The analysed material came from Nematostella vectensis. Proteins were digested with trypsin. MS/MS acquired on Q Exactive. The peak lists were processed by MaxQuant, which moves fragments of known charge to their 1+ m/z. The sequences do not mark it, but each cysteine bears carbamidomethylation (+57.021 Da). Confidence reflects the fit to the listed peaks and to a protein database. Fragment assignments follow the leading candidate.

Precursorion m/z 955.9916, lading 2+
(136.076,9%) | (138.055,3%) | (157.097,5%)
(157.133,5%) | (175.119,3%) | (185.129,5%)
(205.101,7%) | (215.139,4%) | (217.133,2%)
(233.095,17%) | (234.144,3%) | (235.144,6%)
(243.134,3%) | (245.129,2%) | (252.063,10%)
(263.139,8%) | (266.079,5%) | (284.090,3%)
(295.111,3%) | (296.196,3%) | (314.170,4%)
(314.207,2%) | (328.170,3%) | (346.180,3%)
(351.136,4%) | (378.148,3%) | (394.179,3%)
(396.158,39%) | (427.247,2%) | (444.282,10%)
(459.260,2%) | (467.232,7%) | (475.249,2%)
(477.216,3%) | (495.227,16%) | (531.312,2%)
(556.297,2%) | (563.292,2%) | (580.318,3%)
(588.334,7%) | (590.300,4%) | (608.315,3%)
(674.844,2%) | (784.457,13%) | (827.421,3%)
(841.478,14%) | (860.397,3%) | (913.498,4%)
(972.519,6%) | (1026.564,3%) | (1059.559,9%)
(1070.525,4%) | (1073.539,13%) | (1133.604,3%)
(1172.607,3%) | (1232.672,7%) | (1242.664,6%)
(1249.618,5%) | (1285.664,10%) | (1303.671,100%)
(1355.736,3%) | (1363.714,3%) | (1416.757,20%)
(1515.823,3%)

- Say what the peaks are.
  136.076 (imm(Y)), 157.097 (int. VG), 205.101 (a2+), 217.133 (int. PF-CO), 233.095 (b2+), 234.144 (y2+), 235.144 (int. YV-CO), 245.129 (int. PF), 263.139 (int. YV), 295.111 (int. MY), 378.148 (b3-H2O+), 394.179 (int. MYV), 396.158 (b3+), 444.282 (y4+), 467.232 (a4+), 477.216 (b4-H2O+), 495.227 (b4+), 531.312 (y5+), 580.318 (a5+), 588.334 (y6+), 590.300 (b5-H2O+), 608.315 (b5+), 784.457 (y8+), 841.478 (y9+), 972.519 (y10+), 1059.559 (y11+), 1285.664 (y13-H2O+), 1303.671 (y13+), 1416.757 (y14+), 1515.823 (y15+)

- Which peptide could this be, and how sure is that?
  TMYVLPFSMGPVGSPISK (very high)

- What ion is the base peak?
  That's y13+ at m/z 1303.671, in other words the last 13 residues (PFSMGPVGSPISK), charge 1+.

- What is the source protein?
  phosphoenolpyruvate carboxykinase (GTP) (NEMVEDRAFT_v1g166166, A7S416), residues 130 to 147.